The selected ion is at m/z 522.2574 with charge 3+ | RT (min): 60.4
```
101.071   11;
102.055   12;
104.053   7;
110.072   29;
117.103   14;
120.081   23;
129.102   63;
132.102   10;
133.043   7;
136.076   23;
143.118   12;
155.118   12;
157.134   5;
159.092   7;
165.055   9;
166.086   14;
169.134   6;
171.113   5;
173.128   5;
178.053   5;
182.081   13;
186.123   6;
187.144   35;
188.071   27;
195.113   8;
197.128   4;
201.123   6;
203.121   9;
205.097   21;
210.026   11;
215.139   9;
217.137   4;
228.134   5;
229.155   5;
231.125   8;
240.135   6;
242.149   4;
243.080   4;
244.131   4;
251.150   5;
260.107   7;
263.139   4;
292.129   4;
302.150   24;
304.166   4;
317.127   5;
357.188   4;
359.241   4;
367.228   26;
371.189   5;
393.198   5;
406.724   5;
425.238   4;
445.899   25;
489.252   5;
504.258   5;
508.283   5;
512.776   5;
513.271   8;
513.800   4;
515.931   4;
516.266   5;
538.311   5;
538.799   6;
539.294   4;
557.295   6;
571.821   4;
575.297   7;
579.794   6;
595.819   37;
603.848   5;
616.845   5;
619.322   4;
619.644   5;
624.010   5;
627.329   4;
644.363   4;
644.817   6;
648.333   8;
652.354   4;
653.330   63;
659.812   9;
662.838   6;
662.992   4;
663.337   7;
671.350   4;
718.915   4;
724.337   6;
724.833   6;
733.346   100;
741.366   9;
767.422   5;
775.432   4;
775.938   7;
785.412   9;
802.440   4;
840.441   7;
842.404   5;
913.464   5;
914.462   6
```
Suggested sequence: VC[Carbamidomethyl]DNVEDARRIAF
Estimated probability: 0.99
PTMs: carbamidomethylation on C2 | Theoretical neutral mass: 1563.7464 Da | Precursor mass error: +2.5 ppm | Share of listed intensity explained: 30% | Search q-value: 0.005 | From protein: Structural maintenance of chromosomes protein 1A (SMC1A, Q14683) | Observed mass: 1563.750 Da | Residues the ladder does not order: V5-D7, A8-A12
Marked peaks: 733.35 y12++; 653.33 y11++; 595.82 y10++; 367.23 y6++; 120.08 immonium F; 166.09 y1+; 102.06 immonium E; 133.04 immonium C(cam); 260.11 b2+; 538.80 y9++; 724.83 y12-NH3++; 724.34 y12-H2O++; 644.82 y11-NH3++

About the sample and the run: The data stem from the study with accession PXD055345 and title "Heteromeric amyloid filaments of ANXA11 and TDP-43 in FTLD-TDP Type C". This sample is of Homo sapiens origin. The sample: material: prefrontal cortex, sarkosyl-insoluble filament extract; clinical group: FTLD-TDP type C; extract: sarkosyl-insoluble, chymotrypsin digest; fraction: 3. For digestion, chymotrypsin was used. Data were collected with HCD fragmentation on Q Exactive Plus.